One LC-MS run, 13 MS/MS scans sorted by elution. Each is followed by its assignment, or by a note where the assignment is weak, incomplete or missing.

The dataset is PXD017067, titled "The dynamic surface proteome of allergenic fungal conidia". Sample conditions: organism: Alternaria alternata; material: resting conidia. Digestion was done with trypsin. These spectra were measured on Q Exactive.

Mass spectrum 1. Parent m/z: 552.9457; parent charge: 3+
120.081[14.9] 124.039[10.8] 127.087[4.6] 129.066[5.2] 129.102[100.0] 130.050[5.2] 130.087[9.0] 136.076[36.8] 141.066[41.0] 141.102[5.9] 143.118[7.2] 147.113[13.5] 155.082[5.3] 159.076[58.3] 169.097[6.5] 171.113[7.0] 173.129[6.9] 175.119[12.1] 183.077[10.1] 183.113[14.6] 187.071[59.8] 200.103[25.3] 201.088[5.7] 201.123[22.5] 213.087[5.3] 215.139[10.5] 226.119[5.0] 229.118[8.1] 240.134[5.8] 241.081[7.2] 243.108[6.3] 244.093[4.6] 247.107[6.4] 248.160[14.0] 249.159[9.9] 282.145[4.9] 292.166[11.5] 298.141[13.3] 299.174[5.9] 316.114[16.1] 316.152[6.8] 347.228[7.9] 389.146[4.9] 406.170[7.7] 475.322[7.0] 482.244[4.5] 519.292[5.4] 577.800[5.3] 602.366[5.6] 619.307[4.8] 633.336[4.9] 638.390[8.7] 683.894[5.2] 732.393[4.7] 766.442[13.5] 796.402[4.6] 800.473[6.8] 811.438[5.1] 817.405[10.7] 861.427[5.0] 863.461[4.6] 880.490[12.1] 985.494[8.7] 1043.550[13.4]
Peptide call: GEEVAQYNGAYKVTK, probability 0.99
Molecular formula: C73H113N19O25
Matched intensity: 50%
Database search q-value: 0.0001
Neutral mass: 1655.815 Da
Assigned peaks: 129.102 is y1-H2O; 130.087 is y1-NH3; 136.076 is immonium Y; 147.113 is y1; 159.076 is a2; 187.071 is b2; 243.108 is internal-NGA; 248.160 is y2; 316.114 is b3; 347.228 is y3; 406.170 is internal-QYN; 475.322 is y4; 577.800 is y10-NH3^2+; 638.390 is y5; 766.442 is y7; 863.461 is y8-NH3; 880.490 is y8; 1043.550 is y9

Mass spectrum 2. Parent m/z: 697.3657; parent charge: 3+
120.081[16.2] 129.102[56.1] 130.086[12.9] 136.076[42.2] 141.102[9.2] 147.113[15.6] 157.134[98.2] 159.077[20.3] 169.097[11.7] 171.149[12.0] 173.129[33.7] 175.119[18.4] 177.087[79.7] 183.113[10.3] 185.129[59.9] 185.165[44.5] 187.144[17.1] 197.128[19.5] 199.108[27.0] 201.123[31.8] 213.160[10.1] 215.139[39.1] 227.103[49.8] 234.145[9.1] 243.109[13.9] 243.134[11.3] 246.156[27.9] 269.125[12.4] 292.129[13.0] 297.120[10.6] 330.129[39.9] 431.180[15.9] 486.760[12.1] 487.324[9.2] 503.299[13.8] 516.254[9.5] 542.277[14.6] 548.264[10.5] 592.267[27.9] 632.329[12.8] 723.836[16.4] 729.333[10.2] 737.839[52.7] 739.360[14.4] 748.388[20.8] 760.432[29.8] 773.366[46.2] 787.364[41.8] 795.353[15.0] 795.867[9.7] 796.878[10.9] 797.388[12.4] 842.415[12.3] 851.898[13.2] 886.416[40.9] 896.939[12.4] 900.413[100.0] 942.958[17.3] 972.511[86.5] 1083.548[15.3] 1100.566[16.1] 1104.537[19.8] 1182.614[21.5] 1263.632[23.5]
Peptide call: LANGAPAPESVTNKIYETSK, probability 0.60
Neutral mass: 2089.075 Da
Assigned peaks: 129.102 is y1-H2O; 130.086 is y1-NH3; 136.076 is immonium Y; 147.113 is y1; 157.134 is a2; 185.129 is b2; 234.145 is y2; 542.277 is y9^2+; 748.388 is y13^2+; 1083.548 is y9; 1182.614 is y10

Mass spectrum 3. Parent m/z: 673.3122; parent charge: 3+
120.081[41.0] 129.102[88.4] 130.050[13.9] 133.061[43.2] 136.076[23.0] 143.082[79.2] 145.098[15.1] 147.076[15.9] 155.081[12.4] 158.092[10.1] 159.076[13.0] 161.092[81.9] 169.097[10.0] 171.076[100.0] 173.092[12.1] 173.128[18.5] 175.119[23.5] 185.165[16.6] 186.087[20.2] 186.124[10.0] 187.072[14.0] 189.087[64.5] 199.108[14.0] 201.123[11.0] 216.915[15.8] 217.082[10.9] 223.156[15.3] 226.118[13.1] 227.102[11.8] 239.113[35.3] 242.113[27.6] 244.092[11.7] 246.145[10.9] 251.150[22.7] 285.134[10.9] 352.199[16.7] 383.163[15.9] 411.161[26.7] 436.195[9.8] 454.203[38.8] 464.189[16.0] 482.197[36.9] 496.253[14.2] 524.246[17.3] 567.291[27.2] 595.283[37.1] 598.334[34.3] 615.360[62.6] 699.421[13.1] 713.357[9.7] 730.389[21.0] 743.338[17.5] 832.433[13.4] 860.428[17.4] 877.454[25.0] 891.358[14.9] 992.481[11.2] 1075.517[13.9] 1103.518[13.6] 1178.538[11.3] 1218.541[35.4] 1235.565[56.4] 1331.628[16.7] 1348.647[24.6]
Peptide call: STAGDTHLGGEDFDNRLVN, probability 0.99
Molecular formula: C83H128N26O33
Matched intensity: 56%
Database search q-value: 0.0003
Neutral mass: 2016.915 Da
Assigned peaks: 120.081 is immonium F; 133.061 is y1; 145.098 is internal-TA-CO; 155.081 is internal-TA-H2O; 159.076 is internal-GE-CO; 161.092 is a2; 171.076 is b2-H2O; 173.092 is internal-TA; 187.072 is internal-GE; 189.087 is b2; 217.082 is internal-DT; 223.156 is internal-HL-CO; 239.113 is internal-TH; 242.113 is b3-H2O; 244.092 is internal-AGD; 251.150 is internal-HL; 352.199 is internal-THL; 411.161 is internal-GDTH; 598.334 is y5-NH3; 615.360 is y5; 713.357 is y6-NH3; 730.389 is y6; 860.428 is y7-NH3; 877.454 is y7; 992.481 is y8; 1103.518 is y9-H2O; 1178.538 is y10; 1218.541 is y11-NH3; 1235.565 is y11; 1331.628 is y12-NH3; 1348.647 is y12

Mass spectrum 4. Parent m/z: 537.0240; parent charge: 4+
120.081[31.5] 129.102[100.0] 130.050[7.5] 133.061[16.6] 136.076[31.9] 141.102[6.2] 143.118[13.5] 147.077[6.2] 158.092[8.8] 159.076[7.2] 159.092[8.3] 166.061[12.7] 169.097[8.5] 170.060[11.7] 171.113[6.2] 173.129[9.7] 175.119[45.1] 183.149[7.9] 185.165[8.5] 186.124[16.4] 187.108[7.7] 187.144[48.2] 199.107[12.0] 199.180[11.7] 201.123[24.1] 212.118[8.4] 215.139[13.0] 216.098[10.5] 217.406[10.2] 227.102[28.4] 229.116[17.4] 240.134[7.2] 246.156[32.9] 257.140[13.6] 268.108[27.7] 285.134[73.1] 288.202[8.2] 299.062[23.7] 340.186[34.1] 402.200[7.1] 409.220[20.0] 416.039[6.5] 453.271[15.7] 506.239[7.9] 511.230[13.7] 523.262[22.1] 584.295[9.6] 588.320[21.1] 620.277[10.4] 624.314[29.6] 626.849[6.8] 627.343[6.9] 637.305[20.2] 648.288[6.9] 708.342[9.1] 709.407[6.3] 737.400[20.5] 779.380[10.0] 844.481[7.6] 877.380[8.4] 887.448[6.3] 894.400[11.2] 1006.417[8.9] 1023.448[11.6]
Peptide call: FHPELLISGKEDAANNYAR, probability 0.99
Molecular formula: C95H145N27O30
Matched intensity: 55%
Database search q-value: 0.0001
Neutral mass: 2144.067 Da
Assigned peaks: 120.081 is immonium F; 136.076 is immonium Y; 158.092 is y1-NH3; 173.129 is internal-IS-CO; 175.119 is y1; 186.124 is internal-GK; 199.107 is internal-PE-CO; 201.123 is internal-IS; 227.102 is internal-PE; 246.156 is y2; 257.140 is a2; 285.134 is b2; 340.186 is internal-PEL; 402.200 is internal-SGKE; 409.220 is y3; 453.271 is internal-PELL; 506.239 is y4-NH3; 511.230 is b4; 523.262 is y4; 620.277 is y5-NH3; 624.314 is b5; 637.305 is y5; 708.342 is y6; 709.407 is a6; 737.400 is b6; 779.380 is y7; 877.380 is y8-NH3; 894.400 is y8; 1006.417 is y9-NH3; 1023.448 is y9

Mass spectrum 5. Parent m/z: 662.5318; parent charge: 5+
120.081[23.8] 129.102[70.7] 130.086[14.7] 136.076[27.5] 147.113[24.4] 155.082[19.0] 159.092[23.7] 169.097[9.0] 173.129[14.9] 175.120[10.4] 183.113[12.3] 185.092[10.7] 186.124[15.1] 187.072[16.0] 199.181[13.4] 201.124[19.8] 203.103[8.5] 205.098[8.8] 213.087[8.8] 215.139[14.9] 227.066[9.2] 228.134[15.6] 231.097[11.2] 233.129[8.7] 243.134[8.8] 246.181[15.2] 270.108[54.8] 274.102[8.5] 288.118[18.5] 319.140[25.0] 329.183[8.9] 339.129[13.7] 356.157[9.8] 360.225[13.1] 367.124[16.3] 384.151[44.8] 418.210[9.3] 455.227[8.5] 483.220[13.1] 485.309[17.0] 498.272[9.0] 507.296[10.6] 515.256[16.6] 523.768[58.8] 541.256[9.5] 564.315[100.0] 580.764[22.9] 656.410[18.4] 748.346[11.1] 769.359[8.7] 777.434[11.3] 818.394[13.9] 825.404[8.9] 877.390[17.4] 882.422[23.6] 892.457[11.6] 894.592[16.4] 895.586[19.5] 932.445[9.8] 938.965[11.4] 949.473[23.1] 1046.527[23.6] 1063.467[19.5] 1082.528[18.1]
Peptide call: AGVTTEVKSVEMHHEQLTEGVPGDNVGFNVK, probability 0.99
Molecular formula: C142H226N40O49S
Matched intensity: 57%
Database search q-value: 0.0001
Neutral mass: 3307.623 Da
Assigned peaks: 120.081 is immonium F; 129.102 is y1-H2O; 130.086 is y1-NH3; 147.113 is y1; 228.134 is b3; 246.181 is y2; 270.108 is internal-PGD; 288.118 is internal-TEG; 319.140 is internal-GFN; 329.183 is b4; 360.225 is y3; 384.151 is internal-PGDN; 418.210 is internal-NVGF; 483.220 is internal-PGDNV; 507.296 is y4; 515.256 is y10-NH3^2+; 523.768 is y10^2+; 541.256 is b6-H2O; 564.315 is y5; 818.394 is b15^2+; 882.422 is b16^2+; 892.457 is y8; 932.445 is y9-NH3; 938.965 is b17^2+; 949.473 is y9; 1046.527 is y10; 1082.528 is b20^2+

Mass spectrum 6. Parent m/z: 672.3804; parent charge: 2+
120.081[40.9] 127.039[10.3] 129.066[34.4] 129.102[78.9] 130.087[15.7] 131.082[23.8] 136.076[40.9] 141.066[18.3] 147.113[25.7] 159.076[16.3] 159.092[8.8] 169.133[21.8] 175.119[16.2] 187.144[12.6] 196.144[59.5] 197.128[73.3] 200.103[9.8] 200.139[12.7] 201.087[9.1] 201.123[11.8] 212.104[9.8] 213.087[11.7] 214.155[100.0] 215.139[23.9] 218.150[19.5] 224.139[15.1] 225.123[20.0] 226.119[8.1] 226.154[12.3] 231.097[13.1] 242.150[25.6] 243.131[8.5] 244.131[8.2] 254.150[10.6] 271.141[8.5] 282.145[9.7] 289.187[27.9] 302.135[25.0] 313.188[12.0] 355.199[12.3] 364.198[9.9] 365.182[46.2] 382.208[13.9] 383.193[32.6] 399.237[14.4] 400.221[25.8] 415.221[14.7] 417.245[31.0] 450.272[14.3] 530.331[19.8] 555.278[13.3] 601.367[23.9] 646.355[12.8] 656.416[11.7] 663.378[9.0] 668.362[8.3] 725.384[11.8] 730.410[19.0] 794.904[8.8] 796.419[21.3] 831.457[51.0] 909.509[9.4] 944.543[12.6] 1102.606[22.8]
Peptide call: QIGTITEAIQAAK, probability 0.99
Molecular formula: C58H102N16O20
Matched intensity: 69%
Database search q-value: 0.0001
From protein: Enolase (ENO, Q9HDT3)
Neutral mass: 1342.746 Da
Assigned peaks: 129.102 is y1-H2O; 130.087 is y1-NH3; 131.082 is internal-GT-CO; 141.066 is internal-GT-H2O; 147.113 is y1; 159.076 is internal-GT; 187.144 is internal-TI-CO; 197.128 is internal-TI-H2O; 200.103 is internal-QA; 200.139 is y2-H2O; 201.087 is internal-EA; 201.123 is y2-NH3; 213.087 is internal-TE-H2O; 214.155 is a2; 215.139 is internal-TI; 218.150 is y2; 224.139 is b2-H2O; 225.123 is b2-NH3; 231.097 is internal-TE; 242.150 is b2; 271.141 is internal-QAA; 282.145 is b3-NH3; 289.187 is y3; 302.135 is internal-TEA; 313.188 is internal-AIQ; 382.208 is b4-H2O; 383.193 is b4-NH3; 399.237 is y4-H2O; 400.221 is b4; 415.221 is internal-ITEA; 417.245 is y4; 530.331 is y5; 601.367 is y6; 663.378 is precursor-H2O^2+; 725.384 is b7-H2O; 730.410 is y7; 796.419 is b8-H2O; 831.457 is y8; 909.509 is b9-H2O; 944.543 is y9; 1102.606 is y11

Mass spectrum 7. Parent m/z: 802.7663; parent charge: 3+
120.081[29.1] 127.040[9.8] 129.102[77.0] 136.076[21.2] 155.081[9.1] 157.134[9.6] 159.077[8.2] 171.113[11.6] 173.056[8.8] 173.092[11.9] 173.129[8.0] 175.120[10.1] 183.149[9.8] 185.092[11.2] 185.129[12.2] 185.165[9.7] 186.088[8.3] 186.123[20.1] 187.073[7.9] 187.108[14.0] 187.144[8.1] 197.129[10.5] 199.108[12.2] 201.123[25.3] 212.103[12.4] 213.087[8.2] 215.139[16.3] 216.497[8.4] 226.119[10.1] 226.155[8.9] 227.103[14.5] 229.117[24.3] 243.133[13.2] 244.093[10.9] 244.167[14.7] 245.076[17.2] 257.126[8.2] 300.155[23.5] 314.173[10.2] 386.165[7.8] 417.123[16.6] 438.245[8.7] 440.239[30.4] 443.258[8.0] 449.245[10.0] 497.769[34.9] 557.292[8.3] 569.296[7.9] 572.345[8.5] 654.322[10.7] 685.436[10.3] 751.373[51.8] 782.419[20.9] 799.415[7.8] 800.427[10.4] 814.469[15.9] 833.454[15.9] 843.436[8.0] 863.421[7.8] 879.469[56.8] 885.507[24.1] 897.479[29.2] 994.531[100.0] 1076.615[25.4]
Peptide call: ATGKTLLEAIDAIDPPSRPTDKP, probability 0.90
Molecular formula: C105H176N28O36
Matched intensity: 43%
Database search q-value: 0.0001
Neutral mass: 2405.277 Da
Assigned peaks: 155.081 is b2-H2O; 173.092 is b2; 212.103 is b3-H2O; 226.155 is y2-H2O; 244.167 is y2; 300.155 is internal-AID; 314.173 is internal-LEA; 438.245 is internal-PPSR; 440.239 is y8-H2O^2+; 443.258 is b9^2+; 449.245 is y8^2+; 497.769 is y9^2+; 557.292 is y5; 572.345 is b6; 654.322 is internal-PSRPTD; 685.436 is b7; 782.419 is y7-H2O; 800.427 is y7; 814.469 is b8; 879.469 is y8-H2O; 885.507 is b9; 897.479 is y8; 994.531 is y9

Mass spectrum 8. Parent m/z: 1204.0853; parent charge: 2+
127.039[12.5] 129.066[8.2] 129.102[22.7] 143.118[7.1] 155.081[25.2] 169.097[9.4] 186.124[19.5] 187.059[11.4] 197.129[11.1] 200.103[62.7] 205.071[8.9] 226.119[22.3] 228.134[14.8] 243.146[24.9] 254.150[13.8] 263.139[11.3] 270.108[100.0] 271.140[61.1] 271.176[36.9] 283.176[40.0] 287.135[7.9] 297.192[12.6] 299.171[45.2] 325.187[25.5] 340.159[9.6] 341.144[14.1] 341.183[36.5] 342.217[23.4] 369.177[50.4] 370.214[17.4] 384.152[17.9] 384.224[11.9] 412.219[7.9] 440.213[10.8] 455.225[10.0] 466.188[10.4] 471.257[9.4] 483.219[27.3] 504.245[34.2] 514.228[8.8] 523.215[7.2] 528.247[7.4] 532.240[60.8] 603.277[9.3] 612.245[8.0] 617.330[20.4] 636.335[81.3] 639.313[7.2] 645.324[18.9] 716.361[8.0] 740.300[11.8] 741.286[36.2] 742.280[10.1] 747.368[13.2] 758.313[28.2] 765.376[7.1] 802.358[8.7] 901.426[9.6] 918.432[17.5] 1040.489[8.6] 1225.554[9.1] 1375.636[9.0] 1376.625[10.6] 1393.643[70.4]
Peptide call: AGAVAPGDVYIPAGNTGMEPGKTSF, probability 0.90
Molecular formula: C106H163N27O35S
Matched intensity: 54%
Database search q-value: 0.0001
Neutral mass: 2406.156 Da
Assigned peaks: 129.066 is b2; 200.103 is b3; 226.119 is internal-APG; 228.134 is internal-GAV; 270.108 is internal-PGD; 271.176 is a4; 283.176 is internal-PGK; 299.171 is b4; 325.187 is internal-VAPG; 340.159 is internal-PAGN; 341.144 is internal-APGD; 369.177 is internal-PGDV; 384.224 is internal-PGKT; 412.219 is internal-EPGK; 471.257 is internal-PGKTS; 532.240 is internal-PGDVY; 636.335 is y6; 639.313 is b8; 645.324 is internal-PGDVYI; 747.368 is y7-H2O; 765.376 is y7; 1225.554 is y12; 1375.636 is y14-H2O; 1376.625 is y14-NH3; 1393.643 is y14

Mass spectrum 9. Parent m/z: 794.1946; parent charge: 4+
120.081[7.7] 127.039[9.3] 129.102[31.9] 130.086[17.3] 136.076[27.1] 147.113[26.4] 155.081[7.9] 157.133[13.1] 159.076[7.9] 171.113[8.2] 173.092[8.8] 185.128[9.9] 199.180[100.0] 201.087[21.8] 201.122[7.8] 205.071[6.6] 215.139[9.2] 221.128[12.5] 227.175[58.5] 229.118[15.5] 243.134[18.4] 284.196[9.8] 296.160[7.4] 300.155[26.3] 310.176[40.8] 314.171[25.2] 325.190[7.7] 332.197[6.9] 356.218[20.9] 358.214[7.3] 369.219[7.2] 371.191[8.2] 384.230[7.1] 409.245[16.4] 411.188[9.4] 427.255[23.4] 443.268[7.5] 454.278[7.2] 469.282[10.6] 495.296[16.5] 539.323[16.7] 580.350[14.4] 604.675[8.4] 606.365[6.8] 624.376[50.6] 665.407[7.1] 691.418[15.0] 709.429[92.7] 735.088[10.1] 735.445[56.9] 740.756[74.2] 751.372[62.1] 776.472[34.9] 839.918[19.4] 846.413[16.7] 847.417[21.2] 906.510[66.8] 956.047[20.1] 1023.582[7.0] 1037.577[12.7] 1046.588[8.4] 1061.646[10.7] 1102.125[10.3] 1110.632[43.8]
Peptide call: LLEAIDAIDPPSRPTDKPLRLPLQDVYK, probability 0.90
Molecular formula: C144H237N37O43
Matched intensity: 45%
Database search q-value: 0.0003
Neutral mass: 3172.749 Da
Assigned peaks: 129.102 is y1-H2O; 130.086 is y1-NH3; 136.076 is immonium Y; 147.113 is y1; 199.180 is a2; 227.175 is b2; 296.160 is internal-LEA-H2O; 300.155 is internal-AID; 310.176 is y2; 314.171 is internal-LEA; 356.218 is b3; 371.191 is internal-AIDA; 409.245 is y3; 427.255 is b4; 735.445 is y12^2+; 740.756 is y19^3+; 1102.125 is y19-NH3^2+; 1110.632 is y19^2+

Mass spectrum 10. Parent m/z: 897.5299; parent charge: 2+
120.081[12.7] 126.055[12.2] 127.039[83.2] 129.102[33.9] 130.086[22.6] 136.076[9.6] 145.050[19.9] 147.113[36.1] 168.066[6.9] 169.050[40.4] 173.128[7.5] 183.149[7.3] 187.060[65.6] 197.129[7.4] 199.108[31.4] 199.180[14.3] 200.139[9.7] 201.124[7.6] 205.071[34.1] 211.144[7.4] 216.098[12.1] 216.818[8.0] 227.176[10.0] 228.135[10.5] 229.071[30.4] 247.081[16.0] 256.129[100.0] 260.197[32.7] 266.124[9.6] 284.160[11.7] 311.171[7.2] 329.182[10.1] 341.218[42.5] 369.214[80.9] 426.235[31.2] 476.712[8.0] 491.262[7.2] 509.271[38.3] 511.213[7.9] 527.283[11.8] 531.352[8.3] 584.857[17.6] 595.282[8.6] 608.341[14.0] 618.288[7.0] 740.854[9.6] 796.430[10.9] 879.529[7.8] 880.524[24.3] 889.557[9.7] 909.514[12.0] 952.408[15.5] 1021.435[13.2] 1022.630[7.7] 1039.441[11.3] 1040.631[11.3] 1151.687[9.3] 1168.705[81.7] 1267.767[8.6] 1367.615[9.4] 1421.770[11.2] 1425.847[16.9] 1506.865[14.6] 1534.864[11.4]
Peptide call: (fo)-IGGIGTVPVGRVETGIIK, probability 0.90
Molecular formula: C80H140N22O24
Matched intensity: 55%
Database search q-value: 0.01
Neutral mass: 1793.045 Da
Assigned peaks: 129.102 is y1-H2O; 130.086 is y1-NH3; 147.113 is y1; 173.128 is internal-TV-CO; 197.129 is internal-VP; 199.108 is b2; 199.180 is internal-II-CO; 201.124 is internal-TV; 227.176 is internal-II; 228.135 is a3; 256.129 is b3; 260.197 is y2; 329.182 is internal-GIGT; 341.218 is a4; 369.214 is b4; 426.235 is b5; 509.271 is b6-H2O; 527.283 is b6; 531.352 is y5; 584.857 is y11^2+; 608.341 is b7-H2O; 1151.687 is y11-NH3; 1168.705 is y11; 1267.767 is y12; 1421.770 is b15; 1425.847 is y14; 1506.865 is a16; 1534.864 is b16

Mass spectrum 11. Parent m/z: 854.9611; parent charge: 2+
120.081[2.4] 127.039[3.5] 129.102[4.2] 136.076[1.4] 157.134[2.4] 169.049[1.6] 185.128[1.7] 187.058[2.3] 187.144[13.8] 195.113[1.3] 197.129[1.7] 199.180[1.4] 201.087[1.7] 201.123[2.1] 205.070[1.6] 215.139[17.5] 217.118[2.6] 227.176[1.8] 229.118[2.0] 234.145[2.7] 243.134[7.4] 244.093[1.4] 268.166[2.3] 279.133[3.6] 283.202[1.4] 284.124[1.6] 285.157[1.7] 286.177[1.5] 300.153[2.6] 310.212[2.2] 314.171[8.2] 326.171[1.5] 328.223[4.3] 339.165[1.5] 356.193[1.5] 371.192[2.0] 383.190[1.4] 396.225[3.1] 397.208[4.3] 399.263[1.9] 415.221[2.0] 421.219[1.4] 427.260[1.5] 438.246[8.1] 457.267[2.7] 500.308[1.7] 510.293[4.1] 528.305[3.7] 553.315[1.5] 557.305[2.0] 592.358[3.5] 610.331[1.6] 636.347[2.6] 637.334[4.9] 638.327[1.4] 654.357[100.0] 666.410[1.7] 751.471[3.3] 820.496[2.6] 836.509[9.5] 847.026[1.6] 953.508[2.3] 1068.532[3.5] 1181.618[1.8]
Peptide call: TLLEAIDAIDPPSRPT, probability 0.99
Molecular formula: C75H125N19O26
Matched intensity: 75%
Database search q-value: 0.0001
Neutral mass: 1707.908 Da
Assigned peaks: 157.134 is internal-AI-CO; 185.128 is internal-AI; 187.144 is a2; 195.113 is internal-PP; 197.129 is b2-H2O; 199.180 is internal-LL-CO; 201.087 is internal-EA; 201.123 is internal-ID-CO; 215.139 is b2; 217.118 is y2; 227.176 is internal-LL; 229.118 is internal-ID; 243.134 is internal-LE; 300.153 is internal-AID; 310.212 is b3-H2O; 314.171 is internal-LEA; 326.171 is internal-IDP; 328.223 is b3; 356.193 is y3-NH3; 371.192 is internal-AIDA; 397.208 is internal-AIDP; 438.246 is internal-PPSR; 457.267 is b4; 500.308 is a5; 510.293 is b5-H2O; 528.305 is b5; 557.305 is y5; 636.347 is y6-H2O; 637.334 is y6-NH3; 654.357 is y6; 953.508 is y9; 1068.532 is y10; 1181.618 is y11

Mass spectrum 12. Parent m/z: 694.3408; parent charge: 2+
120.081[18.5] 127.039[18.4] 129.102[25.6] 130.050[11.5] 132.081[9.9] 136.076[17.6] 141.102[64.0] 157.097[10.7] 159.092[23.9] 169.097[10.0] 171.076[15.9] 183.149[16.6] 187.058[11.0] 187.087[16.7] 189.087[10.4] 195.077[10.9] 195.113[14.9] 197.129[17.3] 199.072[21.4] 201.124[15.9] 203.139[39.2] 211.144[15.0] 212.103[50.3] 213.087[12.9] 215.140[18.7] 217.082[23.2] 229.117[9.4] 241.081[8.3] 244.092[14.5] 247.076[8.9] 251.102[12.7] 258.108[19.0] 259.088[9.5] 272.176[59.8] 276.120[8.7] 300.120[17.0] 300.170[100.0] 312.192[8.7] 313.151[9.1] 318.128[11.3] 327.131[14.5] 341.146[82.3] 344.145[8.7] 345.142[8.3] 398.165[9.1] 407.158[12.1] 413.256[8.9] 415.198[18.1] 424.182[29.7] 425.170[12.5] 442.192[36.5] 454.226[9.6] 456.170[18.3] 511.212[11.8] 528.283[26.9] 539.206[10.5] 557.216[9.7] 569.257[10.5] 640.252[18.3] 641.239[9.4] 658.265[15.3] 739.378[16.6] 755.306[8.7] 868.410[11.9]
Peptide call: IWLDPNETSEIA, probability 0.99
Molecular formula: C62H94N14O22
Matched intensity: 41%
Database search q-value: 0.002
Neutral mass: 1386.667 Da
Assigned peaks: 159.092 is immonium W; 203.139 is y2; 272.176 is a2; 300.120 is internal-ETS-H2O; 300.170 is b2; 318.128 is internal-ETS; 327.131 is internal-DPN; 341.146 is internal-PNE; 345.142 is internal-NET; 413.256 is b3; 415.198 is internal-WLD; 442.192 is internal-PNET; 456.170 is internal-DPNE; 528.283 is b4; 658.265 is internal-PNETSE; 739.378 is b6; 868.410 is b7

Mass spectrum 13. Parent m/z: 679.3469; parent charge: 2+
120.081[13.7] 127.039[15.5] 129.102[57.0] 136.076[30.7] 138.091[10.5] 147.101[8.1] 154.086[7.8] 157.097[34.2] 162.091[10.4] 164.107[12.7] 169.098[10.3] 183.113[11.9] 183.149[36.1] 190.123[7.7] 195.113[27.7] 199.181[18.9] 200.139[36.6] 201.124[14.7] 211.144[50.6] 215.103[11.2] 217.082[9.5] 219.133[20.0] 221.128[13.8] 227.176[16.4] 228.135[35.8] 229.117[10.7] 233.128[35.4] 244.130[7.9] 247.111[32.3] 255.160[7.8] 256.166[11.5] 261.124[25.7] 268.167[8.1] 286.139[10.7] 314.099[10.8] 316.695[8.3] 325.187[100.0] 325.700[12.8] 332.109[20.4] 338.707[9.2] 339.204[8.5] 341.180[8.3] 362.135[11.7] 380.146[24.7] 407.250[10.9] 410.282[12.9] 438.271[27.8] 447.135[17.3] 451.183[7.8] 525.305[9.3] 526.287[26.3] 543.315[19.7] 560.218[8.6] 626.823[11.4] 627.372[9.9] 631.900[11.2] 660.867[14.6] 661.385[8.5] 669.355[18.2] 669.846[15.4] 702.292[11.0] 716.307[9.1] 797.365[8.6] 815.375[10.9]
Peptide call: GVVDSEDLPLNLS, probability 0.80
Neutral mass: 1356.679 Da
Assigned peaks: 129.102 is a2; 157.097 is b2; 201.124 is y2-H2O; 219.133 is y2; 256.166 is b3; 525.305 is y5-H2O; 526.287 is y5-NH3; 543.315 is y5; 702.292 is b7; 797.365 is b8-H2O; 815.375 is b8